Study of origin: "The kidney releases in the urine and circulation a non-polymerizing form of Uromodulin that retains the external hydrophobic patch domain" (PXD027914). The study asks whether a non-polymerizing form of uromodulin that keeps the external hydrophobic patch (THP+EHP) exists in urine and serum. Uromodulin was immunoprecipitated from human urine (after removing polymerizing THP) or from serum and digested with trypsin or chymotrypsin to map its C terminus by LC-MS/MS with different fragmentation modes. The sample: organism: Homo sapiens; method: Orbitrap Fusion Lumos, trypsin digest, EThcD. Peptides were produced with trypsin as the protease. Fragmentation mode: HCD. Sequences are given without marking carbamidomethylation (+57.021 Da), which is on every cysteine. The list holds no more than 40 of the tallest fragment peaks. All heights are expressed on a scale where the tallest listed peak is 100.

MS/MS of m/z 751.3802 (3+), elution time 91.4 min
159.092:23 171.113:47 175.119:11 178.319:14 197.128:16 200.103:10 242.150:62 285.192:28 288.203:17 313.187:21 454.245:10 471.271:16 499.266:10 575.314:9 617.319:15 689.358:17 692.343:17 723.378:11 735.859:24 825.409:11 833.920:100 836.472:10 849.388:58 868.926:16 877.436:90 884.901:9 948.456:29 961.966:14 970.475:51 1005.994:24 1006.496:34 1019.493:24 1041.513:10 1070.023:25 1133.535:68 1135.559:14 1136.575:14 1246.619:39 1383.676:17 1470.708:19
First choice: LGAAWSPVSHLNAVCNSAELR
Posterior probability: 99%
Formula: C97H154N30O30S | Error: +0.9 ppm | Intensity explained: 92% | Backbone bonds with an ion: 17 of 20 | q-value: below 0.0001 | Observed mass: 2251.119 Da
Ions assigned: imm(W) = 159.092, b2 = 171.113, y1 = 175.119, internal PV = 197.128, internal GAA = 200.103, b3 = 242.150, a4 = 285.192, y2 = 288.203, b4 = 313.187, a5 = 471.271, b5 = 499.266, y5 = 575.314, b12²⁺ = 617.319, y6 = 689.358, y12²⁺ = 692.343, y13²⁺ = 735.859, y15-NH3²⁺ = 825.409, y15²⁺ = 833.920, y7 = 849.388, y16-NH3²⁺ = 868.926, y16²⁺ = 877.436, y8 = 948.456, y17-NH3²⁺ = 961.966, y17²⁺ = 970.475, y18²⁺ = 1005.994, y18²⁺+i = 1006.496, y9 = 1019.493, y19²⁺ = 1041.513, y20²⁺ = 1070.023, y10 = 1133.535, y11 = 1246.619, y12 = 1383.676, y13 = 1470.708